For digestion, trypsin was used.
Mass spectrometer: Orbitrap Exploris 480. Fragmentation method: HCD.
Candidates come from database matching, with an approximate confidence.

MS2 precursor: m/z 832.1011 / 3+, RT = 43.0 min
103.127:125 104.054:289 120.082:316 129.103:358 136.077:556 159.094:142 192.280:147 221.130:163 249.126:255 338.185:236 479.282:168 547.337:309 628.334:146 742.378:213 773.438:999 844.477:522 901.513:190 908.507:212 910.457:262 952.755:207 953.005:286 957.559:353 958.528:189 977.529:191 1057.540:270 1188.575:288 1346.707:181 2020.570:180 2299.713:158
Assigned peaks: y4+ 547.34; y6+ 773.44; y7+ 844.48; y8+ 957.56; y8++ 479.28; b9+ 910.46; b10+ 1057.54; b11+ 1188.58; Imm-M 104.05; Imm-F 120.08; Imm-Y 136.08
Suggested sequence: IPLDVEGADFMYSVIAPEPKFR
Confidence: 90%
Chemical formula: C116H176N26O33S | Calculated monoisotopic mass: 2493.2614 Da | Error: +8.0 ppm | Share of listed intensity explained: 55% | Cleavages seen: 7 of 21 | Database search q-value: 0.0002 | Protein: (Fe-S)-binding protein (C3Y92_01880, A0A4P6HGJ0) | Neutral mass: 2493.281 Da